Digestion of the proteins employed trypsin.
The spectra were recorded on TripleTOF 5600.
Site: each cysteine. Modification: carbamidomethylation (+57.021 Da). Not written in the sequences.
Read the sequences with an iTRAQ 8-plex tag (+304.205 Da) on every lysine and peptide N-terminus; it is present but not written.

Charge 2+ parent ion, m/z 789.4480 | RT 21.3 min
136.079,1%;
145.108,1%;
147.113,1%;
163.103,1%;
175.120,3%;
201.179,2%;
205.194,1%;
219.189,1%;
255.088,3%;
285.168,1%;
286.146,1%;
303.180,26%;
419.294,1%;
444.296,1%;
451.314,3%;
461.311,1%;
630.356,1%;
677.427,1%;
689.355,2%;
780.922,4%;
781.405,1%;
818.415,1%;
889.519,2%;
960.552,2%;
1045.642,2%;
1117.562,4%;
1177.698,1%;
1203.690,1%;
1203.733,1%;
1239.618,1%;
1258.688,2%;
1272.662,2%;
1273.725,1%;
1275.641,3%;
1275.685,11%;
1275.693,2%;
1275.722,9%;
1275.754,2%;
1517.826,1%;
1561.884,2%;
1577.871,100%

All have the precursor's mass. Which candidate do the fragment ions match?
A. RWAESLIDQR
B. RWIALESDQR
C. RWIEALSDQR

The answer is C.

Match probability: 99%
Fragment ions: {"175.120": "y1", "285.168": "y2-18", "286.146": "y2-17", "303.180": "y2", "461.311": "b1", "630.356": "b2-17", "689.355": "y6", "780.922": "precursor-17^2+", "818.415": "y7", "889.519": "b4", "960.552": "b5", "1117.562": "y9", "1258.688": "b8-17", "1275.693": "b8", "1577.871": "precursor"}